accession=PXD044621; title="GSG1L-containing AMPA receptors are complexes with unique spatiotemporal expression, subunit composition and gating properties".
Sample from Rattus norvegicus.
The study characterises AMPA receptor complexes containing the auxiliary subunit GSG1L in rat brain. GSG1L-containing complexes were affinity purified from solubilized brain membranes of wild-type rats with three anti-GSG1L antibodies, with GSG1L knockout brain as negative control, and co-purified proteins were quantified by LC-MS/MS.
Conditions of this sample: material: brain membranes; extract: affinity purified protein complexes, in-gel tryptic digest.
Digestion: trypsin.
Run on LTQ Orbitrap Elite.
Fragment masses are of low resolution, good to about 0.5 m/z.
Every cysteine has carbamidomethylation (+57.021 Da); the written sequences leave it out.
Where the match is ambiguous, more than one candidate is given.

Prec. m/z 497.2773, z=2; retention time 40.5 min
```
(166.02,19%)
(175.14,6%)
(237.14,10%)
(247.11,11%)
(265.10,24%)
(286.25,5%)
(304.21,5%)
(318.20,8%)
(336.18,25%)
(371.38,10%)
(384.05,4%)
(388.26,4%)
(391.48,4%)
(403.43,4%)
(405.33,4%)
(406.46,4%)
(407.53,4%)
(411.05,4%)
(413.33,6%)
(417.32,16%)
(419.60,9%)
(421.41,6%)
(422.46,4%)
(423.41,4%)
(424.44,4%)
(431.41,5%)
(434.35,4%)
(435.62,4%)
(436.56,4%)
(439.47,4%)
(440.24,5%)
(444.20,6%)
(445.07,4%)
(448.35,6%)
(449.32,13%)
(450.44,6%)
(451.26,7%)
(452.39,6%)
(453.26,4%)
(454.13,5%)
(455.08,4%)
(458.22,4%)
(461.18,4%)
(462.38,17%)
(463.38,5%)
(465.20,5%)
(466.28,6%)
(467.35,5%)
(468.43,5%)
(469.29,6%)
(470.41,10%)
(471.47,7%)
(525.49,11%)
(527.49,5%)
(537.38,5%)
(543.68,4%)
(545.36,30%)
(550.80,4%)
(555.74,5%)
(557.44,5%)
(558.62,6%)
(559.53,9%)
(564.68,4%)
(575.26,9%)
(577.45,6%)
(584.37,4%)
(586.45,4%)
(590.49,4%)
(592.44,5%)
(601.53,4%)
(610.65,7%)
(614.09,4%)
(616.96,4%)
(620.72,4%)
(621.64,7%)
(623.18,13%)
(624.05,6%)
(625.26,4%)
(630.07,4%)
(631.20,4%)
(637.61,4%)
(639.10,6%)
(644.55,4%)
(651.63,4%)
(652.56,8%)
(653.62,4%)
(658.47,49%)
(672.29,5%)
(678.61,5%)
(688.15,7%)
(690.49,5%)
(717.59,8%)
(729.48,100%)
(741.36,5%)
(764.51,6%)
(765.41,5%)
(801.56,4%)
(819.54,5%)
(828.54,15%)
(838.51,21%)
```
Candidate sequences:
- [Formyl]-HVALQLER (probable)
Elemental formula: C43H72N14O13
Peak identities:
166.02 b1
175.14 y1
237.14 a2
247.11 b2-H2O
265.10 b2
286.25 y2-H2O
304.21 y2
318.20 b3-H2O
336.18 b3
417.32 y3
449.32 b4
545.36 y4
577.45 b5
658.47 y5
690.49 b6
729.48 y6
819.54 b7
828.54 y7